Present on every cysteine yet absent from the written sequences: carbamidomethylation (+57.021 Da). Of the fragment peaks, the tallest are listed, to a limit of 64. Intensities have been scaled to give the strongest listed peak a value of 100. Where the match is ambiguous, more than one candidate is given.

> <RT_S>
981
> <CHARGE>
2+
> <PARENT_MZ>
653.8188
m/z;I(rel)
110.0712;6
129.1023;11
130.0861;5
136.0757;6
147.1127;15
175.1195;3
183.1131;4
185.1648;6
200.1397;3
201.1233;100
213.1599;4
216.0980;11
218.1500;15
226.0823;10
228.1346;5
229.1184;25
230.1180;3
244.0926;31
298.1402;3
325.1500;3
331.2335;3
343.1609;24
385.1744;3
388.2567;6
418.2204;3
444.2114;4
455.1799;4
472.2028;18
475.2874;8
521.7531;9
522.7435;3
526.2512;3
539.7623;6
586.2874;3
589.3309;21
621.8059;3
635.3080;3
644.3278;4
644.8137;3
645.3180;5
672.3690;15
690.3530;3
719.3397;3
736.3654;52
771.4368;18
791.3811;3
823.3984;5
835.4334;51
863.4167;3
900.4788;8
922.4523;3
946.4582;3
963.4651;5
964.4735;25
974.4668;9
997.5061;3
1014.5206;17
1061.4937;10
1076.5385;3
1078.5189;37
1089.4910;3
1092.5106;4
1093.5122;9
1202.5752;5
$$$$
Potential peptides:
1. DINEVM(+15.99)NSGLAK 99%
Elemental formula: C53H91N15O21S
Cleavages seen: 10 of 11
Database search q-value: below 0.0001
What each peak is:
201.12  a2
736.37  y7
835.43  y8
1078.52  y10
244.09  internal-NE
229.12  b2
964.47  y9
343.16  b3
589.33  y6
472.20  b4
771.44  y8-CH4SO
1014.52  y10-CH4SO
672.37  y7-CH4SO
218.15  y2
147.11  y1
129.10  y1-H2O
216.10  internal-NE-CO
1061.49  y10-NH3
226.08  internal-NE-H2O
475.29  y5
900.48  y9-CH4SO
388.26  y4
539.76  y10 2+
130.09  y1-NH3
228.13  internal-IN
444.21  a4
455.18  b4-NH3
946.46  y9-H2O
1089.49  b10
719.34  y7-NH3
200.14  y2-H2O
325.15  b3-H2O
418.22  y8 2+
331.23  y3
644.81  p-H2O 2+

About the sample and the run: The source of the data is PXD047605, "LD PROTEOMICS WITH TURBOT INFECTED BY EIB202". The origin of the sample is Scophthalmus maximus. The sample was digested using trypsin. How were the spectra acquired? On Q Exactive HF, using HCD.